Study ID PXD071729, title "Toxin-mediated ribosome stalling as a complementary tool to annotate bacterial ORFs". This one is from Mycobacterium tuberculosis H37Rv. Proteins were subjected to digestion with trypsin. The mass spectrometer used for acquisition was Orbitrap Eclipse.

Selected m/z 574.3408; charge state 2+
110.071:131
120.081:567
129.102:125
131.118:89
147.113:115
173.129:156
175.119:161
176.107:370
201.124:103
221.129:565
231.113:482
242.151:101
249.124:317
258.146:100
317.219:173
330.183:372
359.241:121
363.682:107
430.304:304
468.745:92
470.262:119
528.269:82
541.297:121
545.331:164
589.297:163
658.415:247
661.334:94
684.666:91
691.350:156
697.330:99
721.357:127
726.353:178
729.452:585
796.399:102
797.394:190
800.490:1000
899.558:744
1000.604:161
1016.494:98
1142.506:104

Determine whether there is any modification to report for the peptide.
No.

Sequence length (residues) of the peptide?
11 residues in total.

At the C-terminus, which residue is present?
The residue is lysine (K).

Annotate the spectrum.
y(1) +K = 147.113 | y(3) +GI = 317.219 | y(4) +L = 430.304 | y(5) +D = 545.331 | y(6) +L = 658.415 | y(7) +A = 729.452 | y(8) +A = 800.490 | y(9) +V = 899.558 | y(10) +T = 1000.604 | b(2) +FT = 249.124 | y(1)-H2O = 129.102 | b(2)-H2O = 231.113 | b(3)-H2O = 330.183 | a(2) = 221.129 | int(TV-CO) = 173.129 | int(TV) = 201.124 | int(VAA) = 242.151 | imm(F) = 120.081

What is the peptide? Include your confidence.
FTVAALDLGIK, probability 99%

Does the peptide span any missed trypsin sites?
No.